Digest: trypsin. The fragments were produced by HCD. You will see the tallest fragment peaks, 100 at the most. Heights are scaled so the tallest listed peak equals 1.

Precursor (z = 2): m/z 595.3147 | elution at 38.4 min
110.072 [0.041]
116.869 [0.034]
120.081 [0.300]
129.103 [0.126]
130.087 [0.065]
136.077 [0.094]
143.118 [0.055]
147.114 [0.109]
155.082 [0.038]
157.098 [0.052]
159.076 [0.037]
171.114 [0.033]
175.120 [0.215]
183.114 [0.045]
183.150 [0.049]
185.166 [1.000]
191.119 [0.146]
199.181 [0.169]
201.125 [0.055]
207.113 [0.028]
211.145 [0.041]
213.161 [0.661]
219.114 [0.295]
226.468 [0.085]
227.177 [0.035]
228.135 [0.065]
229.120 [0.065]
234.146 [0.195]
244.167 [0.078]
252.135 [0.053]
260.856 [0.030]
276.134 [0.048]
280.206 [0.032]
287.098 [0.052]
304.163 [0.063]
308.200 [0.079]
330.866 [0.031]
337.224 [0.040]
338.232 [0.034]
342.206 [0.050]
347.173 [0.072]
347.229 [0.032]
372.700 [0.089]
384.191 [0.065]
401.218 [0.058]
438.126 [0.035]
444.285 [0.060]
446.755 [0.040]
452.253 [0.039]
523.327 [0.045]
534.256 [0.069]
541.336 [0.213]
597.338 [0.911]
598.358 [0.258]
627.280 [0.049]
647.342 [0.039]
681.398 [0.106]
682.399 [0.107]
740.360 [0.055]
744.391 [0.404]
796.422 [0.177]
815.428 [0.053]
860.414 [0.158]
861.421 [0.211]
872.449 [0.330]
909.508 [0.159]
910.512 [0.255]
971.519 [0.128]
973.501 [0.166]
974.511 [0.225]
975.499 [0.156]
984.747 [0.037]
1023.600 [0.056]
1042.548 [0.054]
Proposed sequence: FAVGAPLTEER
Estimated probability: 0.99
Competing matches: none close
PTMs: none
Formula: C53H84N14O17
Monoisotopic mass: 1188.6139 Da
Error: +0.8 ppm
Explained intensity: 23%
Observed mass: 1188.615 Da
Order taken from the database: T8-E9
Labelled peaks: immonium F 120.081 | y1 175.120 | a2 191.119 | b2 219.114 | int AVG 228.135 | y2 304.163 | y6++ 372.700 | y4 534.256 | y5 647.342 | y6 744.391 | y7 815.428 | y8 872.449 | y9 971.519 | y10 1042.548